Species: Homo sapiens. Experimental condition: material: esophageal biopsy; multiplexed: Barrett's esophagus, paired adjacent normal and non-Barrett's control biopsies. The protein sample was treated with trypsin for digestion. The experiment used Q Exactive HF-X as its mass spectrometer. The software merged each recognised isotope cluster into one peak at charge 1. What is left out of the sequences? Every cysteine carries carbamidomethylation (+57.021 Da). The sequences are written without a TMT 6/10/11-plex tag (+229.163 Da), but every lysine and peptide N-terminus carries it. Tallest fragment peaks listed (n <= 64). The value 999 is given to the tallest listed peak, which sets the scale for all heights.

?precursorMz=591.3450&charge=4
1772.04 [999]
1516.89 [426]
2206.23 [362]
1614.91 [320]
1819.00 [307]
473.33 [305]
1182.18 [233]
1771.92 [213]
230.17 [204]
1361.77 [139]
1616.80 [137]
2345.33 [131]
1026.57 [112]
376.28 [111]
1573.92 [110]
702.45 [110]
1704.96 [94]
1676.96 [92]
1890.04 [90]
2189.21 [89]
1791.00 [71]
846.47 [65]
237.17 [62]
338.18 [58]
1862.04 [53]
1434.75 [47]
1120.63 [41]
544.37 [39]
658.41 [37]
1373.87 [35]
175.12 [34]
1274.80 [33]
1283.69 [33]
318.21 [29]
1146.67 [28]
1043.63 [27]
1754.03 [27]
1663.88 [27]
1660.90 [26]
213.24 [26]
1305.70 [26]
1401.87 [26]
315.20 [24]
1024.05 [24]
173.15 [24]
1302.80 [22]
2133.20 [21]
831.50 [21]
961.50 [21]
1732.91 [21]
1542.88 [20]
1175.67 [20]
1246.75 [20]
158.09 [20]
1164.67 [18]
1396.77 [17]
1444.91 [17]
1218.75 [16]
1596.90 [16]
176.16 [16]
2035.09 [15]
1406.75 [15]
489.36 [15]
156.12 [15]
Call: KDENKVDGMNAPK (confidence 99%)
Calculated monoisotopic mass: 2361.3498 Da | Error: +0.5 ppm | Share of listed intensity explained: 40% | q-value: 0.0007 | Measured neutral mass: 2361.351 Da
Peak identities:
* 230.17 = cleaved tag
* 237.17 = y2^2
* 376.28 = y1
* 473.33 = y2
* 544.37 = y3
* 658.41 = y4
* 702.45 = b2
* 831.50 = b3
* 846.47 = y6
* 961.50 = y7
* 1274.80 = a5
* 1302.80 = b5
* 1373.87 = a6
* 1401.87 = b6
* 1516.89 = b7
* 1573.92 = b8
* 1660.90 = y11
* 1676.96 = a9
* 1704.96 = b9
* 1791.00 = a10
* 1819.00 = b10
* 1862.04 = a11
* 1890.04 = b11